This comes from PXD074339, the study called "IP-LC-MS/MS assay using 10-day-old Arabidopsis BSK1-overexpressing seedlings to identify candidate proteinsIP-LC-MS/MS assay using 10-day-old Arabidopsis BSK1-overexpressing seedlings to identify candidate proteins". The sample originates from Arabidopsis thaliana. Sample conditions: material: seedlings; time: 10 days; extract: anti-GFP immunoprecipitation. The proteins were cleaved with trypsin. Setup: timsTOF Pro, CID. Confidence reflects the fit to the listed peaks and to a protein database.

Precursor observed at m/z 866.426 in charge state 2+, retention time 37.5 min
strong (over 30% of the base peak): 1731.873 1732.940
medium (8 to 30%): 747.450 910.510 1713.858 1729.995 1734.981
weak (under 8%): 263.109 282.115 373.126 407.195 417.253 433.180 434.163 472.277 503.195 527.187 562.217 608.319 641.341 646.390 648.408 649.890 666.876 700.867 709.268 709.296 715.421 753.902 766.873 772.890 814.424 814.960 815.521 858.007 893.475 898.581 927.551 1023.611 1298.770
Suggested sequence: STFDEELYTTKLER [90%]
PTMs: none | Elemental formula: C76H118N18O28 | Calculated monoisotopic mass: 1730.8363 Da | Cleavages seen: 6 of 13 | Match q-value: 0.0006 | Peptide ends: one end was not made by the enzyme | Stretches of unproven order: S1-D4, T10-K11, L12-R14
Peak annotations: {"417.253": "y3", "433.180": "b4-H2O", "562.217": "b5-H2O", "641.341": "y10++", "646.390": "y5", "709.268": "b6", "747.450": "y6", "893.475": "y7-NH3", "910.510": "y7", "1023.611": "y8"}